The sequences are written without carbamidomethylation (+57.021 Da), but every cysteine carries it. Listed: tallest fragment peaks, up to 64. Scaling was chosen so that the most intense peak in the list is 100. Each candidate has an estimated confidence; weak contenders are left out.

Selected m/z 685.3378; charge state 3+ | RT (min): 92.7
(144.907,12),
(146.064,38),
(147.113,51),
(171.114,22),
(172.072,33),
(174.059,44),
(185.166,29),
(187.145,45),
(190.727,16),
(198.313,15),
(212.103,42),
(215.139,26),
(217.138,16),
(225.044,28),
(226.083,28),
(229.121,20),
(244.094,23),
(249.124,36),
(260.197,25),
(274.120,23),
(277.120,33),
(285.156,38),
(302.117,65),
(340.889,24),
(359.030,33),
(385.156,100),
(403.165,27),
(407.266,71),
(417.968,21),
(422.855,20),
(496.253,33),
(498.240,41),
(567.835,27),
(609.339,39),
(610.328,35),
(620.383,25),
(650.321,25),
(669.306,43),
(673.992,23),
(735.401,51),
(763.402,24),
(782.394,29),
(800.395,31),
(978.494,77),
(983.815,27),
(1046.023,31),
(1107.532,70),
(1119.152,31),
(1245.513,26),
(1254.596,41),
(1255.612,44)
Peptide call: [Acetyl]-MQTLGNIFENEDNVFLK
Confidence in the match: secure, 99%
Competing matches: none close
Modified residues: acetylation on the N-terminus
Chemical formula: C91H140N22O30S
Monoisotopic mass: 2052.9826 Da
Precursor error: +4.3 ppm
Intensity explained: 64%
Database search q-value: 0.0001
Precursor neutral mass: 2052.992 Da
Labelled peaks: {"y(1)": 147.113, "y(2)": 260.197, "y(3)": 407.266, "y(5)": 620.383, "y(6)": 735.401, "y(8)": 978.494, "y(9)": 1107.532, "y(10)": 1254.596, "b(1)": 174.059, "b(2)": 302.117, "b(3)": 403.165, "b(7)": 800.395, "b(3)-H2O": 385.156, "b(4)-H2O": 498.240, "b(6)-H2O": 669.306, "b(7)-H2O": 782.394, "a(1)": 146.064, "a(2)": 274.120, "internal LG": 171.114, "internal GN": 172.072, "internal TL-CO": 187.145, "internal TL": 215.139, "internal EN-H2O": 226.083, "internal EN": 244.094, "internal FE-CO": 249.124, "internal FE": 277.120, "internal LGN": 285.156}

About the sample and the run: Digestion protease: trypsin. Peptide fragmentation: HCD.